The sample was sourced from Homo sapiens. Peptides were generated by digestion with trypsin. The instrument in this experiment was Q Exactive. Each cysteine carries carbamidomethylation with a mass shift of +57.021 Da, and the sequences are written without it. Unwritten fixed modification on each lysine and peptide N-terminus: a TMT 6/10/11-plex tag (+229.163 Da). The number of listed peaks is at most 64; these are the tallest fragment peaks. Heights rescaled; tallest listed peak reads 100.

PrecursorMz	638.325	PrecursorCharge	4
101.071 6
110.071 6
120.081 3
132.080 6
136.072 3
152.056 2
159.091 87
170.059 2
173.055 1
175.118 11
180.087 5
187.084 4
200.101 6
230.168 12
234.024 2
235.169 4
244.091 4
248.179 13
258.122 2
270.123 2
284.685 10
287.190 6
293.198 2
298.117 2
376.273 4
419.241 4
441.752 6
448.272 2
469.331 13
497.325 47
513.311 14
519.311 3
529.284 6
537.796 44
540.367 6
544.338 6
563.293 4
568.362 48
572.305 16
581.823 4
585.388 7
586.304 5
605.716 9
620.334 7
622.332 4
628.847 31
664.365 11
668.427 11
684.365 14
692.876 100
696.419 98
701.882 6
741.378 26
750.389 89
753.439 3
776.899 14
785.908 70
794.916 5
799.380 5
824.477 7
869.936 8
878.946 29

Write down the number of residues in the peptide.
21 residues long.

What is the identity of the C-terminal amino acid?
Arginine (R)

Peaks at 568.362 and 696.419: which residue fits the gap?
The match is glutamine (Q): gap 128.057, residue mass 128.059.

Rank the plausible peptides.
GPIAQWADGAIS(ph)PNGHRPQLR [99%]

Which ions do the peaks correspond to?
175.118 [y1+]; 513.311 [y4+]; 537.796 [y9++]; 799.380 [y14++]; 287.190 [b1+]; 497.325 [b3+]; 568.362 [b4+]; 696.419 [b5+]; 529.284 [y9-NH3++]; 572.305 [y10-H3PO4++]; 628.847 [y11-H3PO4++]; 664.365 [y12-H3PO4++]; 692.876 [y13-H3PO4++]; 750.389 [y14-H3PO4++]; 785.908 [y15-H3PO4++]; 878.946 [y16-H3PO4++]; 469.331 [a3+]; 540.367 [a4+]; 668.427 [a5+]; 173.055 [DG internal]; 200.101 [AQ internal]; 244.091 [ADG internal]; 258.122 [WA internal]; 101.071 [immonium Q]; 110.071 [immonium H]; 159.091 [immonium W]; 230.168 [tag ion]

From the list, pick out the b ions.
b1, b3, b4 and b5.

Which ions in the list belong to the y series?
y1, y4, y9 and y14.

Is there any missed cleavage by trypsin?
Missed cleavages: none.